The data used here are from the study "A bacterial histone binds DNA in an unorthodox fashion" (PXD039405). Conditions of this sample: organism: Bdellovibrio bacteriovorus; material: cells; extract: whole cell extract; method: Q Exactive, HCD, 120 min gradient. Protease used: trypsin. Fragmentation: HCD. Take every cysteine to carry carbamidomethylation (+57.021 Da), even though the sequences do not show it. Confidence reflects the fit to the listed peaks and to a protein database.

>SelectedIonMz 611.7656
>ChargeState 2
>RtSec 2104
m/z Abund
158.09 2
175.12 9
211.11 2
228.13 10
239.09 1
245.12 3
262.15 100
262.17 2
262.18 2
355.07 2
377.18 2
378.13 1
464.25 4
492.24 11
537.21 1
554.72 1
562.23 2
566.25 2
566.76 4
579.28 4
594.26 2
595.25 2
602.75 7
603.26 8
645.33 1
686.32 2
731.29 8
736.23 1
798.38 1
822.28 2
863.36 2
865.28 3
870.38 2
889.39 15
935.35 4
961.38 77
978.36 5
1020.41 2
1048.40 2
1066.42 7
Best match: VQIEGHCDSR + a sodium ion in place of a proton (+21.982 Da) (site open)
ID confidence: 0.90
Taxon: Bdellovibrio bacteriovorus
Measured neutral mass: 1221.517 Da
Ions assigned:
158.09 y1-NH3+
175.12 y1+
211.11 b2-NH3+
228.13 b2+
245.12 y2-NH3+
262.15 y2+
377.18 y3+
464.25 a4+
492.24 b4+
537.21 y4+
562.23 y9++
602.75 p-H2O++
603.26 p-NH3++
686.32 b6+
731.29 y6+
865.28 y7-NH3+
961.38 b8+
978.36 y8-NH3+
1048.40 b9+